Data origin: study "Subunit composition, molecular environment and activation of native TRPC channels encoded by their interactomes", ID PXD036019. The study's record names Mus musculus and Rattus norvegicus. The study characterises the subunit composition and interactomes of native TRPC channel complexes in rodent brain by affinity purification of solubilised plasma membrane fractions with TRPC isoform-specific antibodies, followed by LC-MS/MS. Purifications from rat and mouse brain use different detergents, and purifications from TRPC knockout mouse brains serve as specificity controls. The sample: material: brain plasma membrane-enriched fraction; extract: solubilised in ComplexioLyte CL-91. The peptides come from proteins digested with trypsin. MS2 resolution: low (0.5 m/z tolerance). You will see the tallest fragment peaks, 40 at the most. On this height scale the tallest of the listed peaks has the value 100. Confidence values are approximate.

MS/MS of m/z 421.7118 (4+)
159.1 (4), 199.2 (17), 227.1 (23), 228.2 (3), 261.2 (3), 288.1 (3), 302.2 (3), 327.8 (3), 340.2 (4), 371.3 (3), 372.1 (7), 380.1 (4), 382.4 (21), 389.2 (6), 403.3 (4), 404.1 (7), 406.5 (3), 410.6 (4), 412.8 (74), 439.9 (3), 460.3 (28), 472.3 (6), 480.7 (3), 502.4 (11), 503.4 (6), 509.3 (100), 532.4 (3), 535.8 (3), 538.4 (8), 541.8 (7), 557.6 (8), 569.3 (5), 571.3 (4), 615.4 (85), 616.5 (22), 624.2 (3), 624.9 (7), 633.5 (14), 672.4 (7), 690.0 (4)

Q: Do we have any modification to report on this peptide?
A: Yes, it bears carbamidomethylation on C6.

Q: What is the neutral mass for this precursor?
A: 1682.818 Da, which is the difference m/z − 1.00728 multiplied by 4.

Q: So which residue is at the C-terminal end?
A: Lysine, K.

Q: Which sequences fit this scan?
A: ASFLQC(cam)VHVAEGHTK, 99%

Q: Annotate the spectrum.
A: 159.1 [b2] | 371.3 [y7^2+] | 439.9 [y8^2+] | 460.3 [y12^3+] | 472.3 [b8^2+] | 509.3 [y13^3+] | 538.4 [y14^3+] | 557.6 [b10^2+] | 569.3 [y10^2+] | 571.3 [y5] | 633.5 [y11^2+] | 690.0 [y12^2+]